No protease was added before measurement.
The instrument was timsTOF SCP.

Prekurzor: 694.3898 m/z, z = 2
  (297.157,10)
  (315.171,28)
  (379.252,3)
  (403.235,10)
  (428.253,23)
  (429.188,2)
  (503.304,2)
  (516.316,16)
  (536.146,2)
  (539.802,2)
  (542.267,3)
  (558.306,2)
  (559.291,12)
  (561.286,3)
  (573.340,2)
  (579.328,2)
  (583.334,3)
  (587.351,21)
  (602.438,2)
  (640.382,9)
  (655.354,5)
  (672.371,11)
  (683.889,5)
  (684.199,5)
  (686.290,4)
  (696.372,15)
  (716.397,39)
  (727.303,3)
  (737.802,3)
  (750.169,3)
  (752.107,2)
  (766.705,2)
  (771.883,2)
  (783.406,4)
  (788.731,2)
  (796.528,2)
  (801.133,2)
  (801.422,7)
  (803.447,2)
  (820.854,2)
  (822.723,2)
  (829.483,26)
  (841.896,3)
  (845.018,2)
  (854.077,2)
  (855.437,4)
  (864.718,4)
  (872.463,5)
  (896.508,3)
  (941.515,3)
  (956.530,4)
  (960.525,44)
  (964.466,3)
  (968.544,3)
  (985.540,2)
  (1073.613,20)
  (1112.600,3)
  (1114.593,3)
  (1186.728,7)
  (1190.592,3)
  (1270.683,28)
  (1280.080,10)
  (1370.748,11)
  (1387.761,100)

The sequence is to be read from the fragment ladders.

Precursor m/z 694.3898 at 2+ works out to 1386.765 Da neutral mass.

Take water plus a proton (19.018) as the start and read the y series from the C-terminus:
y 403.235: +384.217 = residues left unassigned
y 516.316: +113.081 = L/I
y 587.351: +71.035 = A
y 716.397: +129.046 = E
y 829.483: +113.086 = L/I
y 960.525: +131.042 = M
y 1073.613: +113.088 = L/I
From the final y ion to the whole peptide (MH+): 314.16 = maybe K + W; order not shown

Reading from the N-terminal end, the b series starts at a proton (1.007):
b 315.171: +314.164 = maybe K + W; order not shown
b 428.253: +113.082 = L/I
b 559.291: +131.038 = M
b 672.371: +113.080 = L/I
b 801.422: +129.051 = E
b 872.463: +71.041 = A
b 985.540: +113.077 = L/I
b 1114.593: +129.053 = E
b 1270.683: +156.090 = R
Gap from the last b ion to MH+ - H2O: 99.08 = V

Reading, N- to C-terminus: (314.164 Da)LMLEALERV (unresolved stretches are given as masses). Mass does not tell L from I, so L stands for either.

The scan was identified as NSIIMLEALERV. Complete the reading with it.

- NSI: calculated 314.159, observed 314.164
Peptide mass: 1386.754 Da (calculated).

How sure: 99%
Ions assigned:
  1387.761 parent
  960.525 y(8)
  716.397 y(6)
  315.171 b(3)
  1270.683 b(11)
  829.483 y(7)
  428.253 b(4)
  587.351 y(5)
  1073.613 y(9)
  516.316 y(4)
  559.291 b(5)
  672.371 b(6)
  297.157 b(3)-H2O
  403.235 y(3)
  801.422 b(7)
  655.354 b(6)-NH3
  872.463 b(8)
  783.406 b(7)-H2O
  855.437 b(8)-NH3
  968.544 b(9)-NH3
  542.267 b(5)-NH3
  1114.593 b(10)
  985.540 b(9)